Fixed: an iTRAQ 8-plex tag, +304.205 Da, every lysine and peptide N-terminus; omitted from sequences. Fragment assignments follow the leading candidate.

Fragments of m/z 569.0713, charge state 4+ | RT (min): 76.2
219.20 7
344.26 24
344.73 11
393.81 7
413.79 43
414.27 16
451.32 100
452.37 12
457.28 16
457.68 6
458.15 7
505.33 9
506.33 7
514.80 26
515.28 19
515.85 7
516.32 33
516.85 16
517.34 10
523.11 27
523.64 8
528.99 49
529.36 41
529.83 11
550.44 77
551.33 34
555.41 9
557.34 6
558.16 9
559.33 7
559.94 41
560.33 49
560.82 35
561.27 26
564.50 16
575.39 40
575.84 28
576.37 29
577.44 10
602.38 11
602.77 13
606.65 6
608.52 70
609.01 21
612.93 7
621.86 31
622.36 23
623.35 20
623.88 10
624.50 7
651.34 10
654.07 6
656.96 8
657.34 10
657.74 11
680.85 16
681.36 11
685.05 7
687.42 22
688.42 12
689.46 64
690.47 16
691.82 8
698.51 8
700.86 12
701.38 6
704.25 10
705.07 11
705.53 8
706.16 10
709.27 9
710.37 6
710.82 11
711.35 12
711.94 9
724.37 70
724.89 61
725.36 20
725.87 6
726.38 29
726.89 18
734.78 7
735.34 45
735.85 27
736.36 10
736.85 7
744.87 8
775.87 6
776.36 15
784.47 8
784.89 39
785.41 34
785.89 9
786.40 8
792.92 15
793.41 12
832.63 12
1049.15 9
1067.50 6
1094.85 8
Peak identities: y1 +K = 451.32, y2 +V = 550.44, y3 +H = 687.42, y4^2+ +V = 393.81, y7^2+ +ASS = 516.32, y10^2+ +DVD = 680.85, y11^2+ +S = 724.37, y12^2+ +H = 792.92, y12^3+ = 528.99, b2 +TV = 505.33, b4 +AI = 689.46, b5^2+ +H = 413.79, b6^2+ +S = 457.28, b7^2+ +D = 514.80, b8^2+ +V = 564.50, b9^2+ +D = 621.86, b10^2+ +A = 657.74, b11^2+ +S = 700.86, b14^3+ +SVH = 575.39, b15^3+ +V = 608.52, b9-H2O^2+ = 612.93, y1 iso1 = 452.37, y2 iso1 = 551.33, y3 iso1 = 688.42, b4 iso1 = 690.47
Proposed peptide: TVAIHSDVDASSVHVK, very strong, 99%
Modifications: only the fixed ones
Molecular formula: C85[13C]14H165N27[15N]2O31
Share of listed intensity explained: 41%
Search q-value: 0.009
Measured neutral mass: 2272.256 Da

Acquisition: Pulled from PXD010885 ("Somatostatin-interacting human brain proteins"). Sample from Homo sapiens. Experimental condition: material: brain frontal lobe extract; clinical group: non-dementia postmortem; extract: streptavidin affinity capture eluate with biotinylated somatostatin peptide baits; mixed baits: SST28, SST14, SST14Δ7–10 control. Digest: trypsin. Instrument = Orbitrap Fusion ETD; fragmentation = CID. MS2 resolution: low (0.5 m/z tolerance).